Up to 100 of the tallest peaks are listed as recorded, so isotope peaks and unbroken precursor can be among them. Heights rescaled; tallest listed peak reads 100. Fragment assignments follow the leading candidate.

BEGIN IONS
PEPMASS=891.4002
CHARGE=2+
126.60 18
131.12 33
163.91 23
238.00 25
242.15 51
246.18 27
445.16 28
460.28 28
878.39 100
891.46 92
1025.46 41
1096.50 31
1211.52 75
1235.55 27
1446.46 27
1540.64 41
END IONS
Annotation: 246.18 y2 +VK, 460.28 y4 +VD, 878.39 y8, 1025.46 y9 +F, 1096.50 y10 +A, 1211.52 y11 +D, 1540.64 y14 +DDV, 242.15 b2 +LQ
Matches:
  LQDDVDAFGMDDVDVK | 90%
Mods: none
Calculated mass: 1780.7825 Da
Explained intensity: 59%
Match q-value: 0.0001
Protein match: Serine protease inhibitor 77Ba-like (LOC113499704, A0A7E5W6E1)
Species: Trichoplusia ni
Observed mass: 1780.786 Da
Order taken from the database: L1-Q2, D3-V5, G9-D12, V13-D14, V15-K16

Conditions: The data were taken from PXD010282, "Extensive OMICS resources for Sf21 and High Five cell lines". Species listed for the study: Spodoptera frugiperda and Trichoplusia ni. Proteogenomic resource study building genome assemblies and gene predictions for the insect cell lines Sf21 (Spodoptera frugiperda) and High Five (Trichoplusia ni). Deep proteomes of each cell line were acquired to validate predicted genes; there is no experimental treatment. Experimental condition: strain: High Five; material: cells; extract: tryptic peptides, high pH reversed-phase prefractionated; method: MaxQuant Andromeda peak list, HCD FTMS. Protein digestion was performed with trypsin. Peaks come from MaxQuant's processed lists, in which most multiply charged fragments are given as 1+.